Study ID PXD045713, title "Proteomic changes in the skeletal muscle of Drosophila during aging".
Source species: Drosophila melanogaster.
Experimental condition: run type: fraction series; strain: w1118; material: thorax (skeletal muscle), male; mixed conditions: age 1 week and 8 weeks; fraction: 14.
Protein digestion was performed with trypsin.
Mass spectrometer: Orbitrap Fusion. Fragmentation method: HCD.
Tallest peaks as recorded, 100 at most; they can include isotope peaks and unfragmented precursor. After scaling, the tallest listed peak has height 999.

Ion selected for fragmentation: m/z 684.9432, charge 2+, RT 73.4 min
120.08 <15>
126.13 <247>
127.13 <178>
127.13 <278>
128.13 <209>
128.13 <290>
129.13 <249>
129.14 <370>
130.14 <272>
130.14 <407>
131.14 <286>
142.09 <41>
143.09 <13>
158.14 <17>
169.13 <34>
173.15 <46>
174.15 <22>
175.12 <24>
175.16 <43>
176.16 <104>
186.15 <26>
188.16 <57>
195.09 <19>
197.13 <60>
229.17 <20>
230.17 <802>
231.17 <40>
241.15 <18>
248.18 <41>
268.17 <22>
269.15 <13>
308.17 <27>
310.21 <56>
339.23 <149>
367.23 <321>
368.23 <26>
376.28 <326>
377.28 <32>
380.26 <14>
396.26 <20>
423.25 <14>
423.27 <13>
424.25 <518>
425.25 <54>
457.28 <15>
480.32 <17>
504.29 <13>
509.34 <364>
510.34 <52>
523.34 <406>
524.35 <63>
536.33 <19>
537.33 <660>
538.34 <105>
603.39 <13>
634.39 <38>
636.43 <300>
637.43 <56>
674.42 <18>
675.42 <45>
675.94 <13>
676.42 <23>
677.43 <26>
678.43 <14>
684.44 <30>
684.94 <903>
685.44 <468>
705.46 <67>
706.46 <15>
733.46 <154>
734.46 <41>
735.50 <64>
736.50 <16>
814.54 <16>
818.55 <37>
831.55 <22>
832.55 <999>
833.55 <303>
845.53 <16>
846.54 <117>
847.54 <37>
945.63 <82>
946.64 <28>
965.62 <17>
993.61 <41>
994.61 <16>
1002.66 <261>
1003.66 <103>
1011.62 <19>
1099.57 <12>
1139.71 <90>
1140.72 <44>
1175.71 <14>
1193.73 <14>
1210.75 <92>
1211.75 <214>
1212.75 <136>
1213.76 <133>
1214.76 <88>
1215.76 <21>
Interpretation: (tmt)-HGLPVIFK(tmt)
Probability correct: 99%
Mods: a TMT 6/10/11-plex tag on the N-terminus and a TMT 6/10/11-plex tag on K8
Formula: C61[13C]8H111N13[15N]2O13
Calculated mass: 1367.8695 Da
Precursor mass error: +1.7 ppm
Cleavages seen: 7 of 7
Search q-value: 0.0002
Protein: Pyruvate carboxylase (Pcb, Q0E9E2)
Residues: 189-196
Organism: Drosophila melanogaster
Fragment annotation: 832.55 -> y5, 684.94 -> precursor^2+, 230.17 -> whole tag, 537.33 -> b3, 424.25 -> b2, 685.44 -> precursor^2+ isotope, 130.14 -> reporter ion, 523.34 -> y2, 129.14 -> reporter ion, 509.34 -> a3, 376.28 -> y1, 367.23 -> b1, 833.55 -> y5 isotope, 636.43 -> y3, 128.13 -> reporter ion, 131.14 -> reporter ion, 127.13 -> reporter ion, 130.14 -> reporter ion, 1002.66 -> y7, 129.13 -> reporter ion, 126.13 -> reporter ion, 128.13 -> reporter ion, 127.13 -> reporter ion, 733.46 -> b5, 339.23 -> a1, 846.54 -> b6, 538.34 -> b3 isotope, 1003.66 -> y7 isotope, 945.63 -> y6, 705.46 -> a5, 735.50 -> y4, 524.35 -> y2 isotope, 197.13 -> internal-PV, 637.43 -> y3 isotope, 310.21 -> internal-LPV, 425.25 -> b2 isotope, 510.34 -> a3 isotope, 734.46 -> b5 isotope, 993.61 -> b7, 231.17 -> whole tag isotope, 634.39 -> b4, 818.55 -> a6, 847.54 -> b6 isotope, 169.13 -> internal-PV-28, 377.28 -> y1 isotope, 946.64 -> y6 isotope, 368.23 -> b1 isotope, 268.17 -> internal-GLP, 396.26 -> a2, 965.62 -> a7, 994.61 -> b7 isotope, 736.50 -> y4 isotope, 120.08 -> Imm-F, 457.28 -> internal-PVIF, 706.46 -> a5 isotope, 675.94 -> precursor-18^2+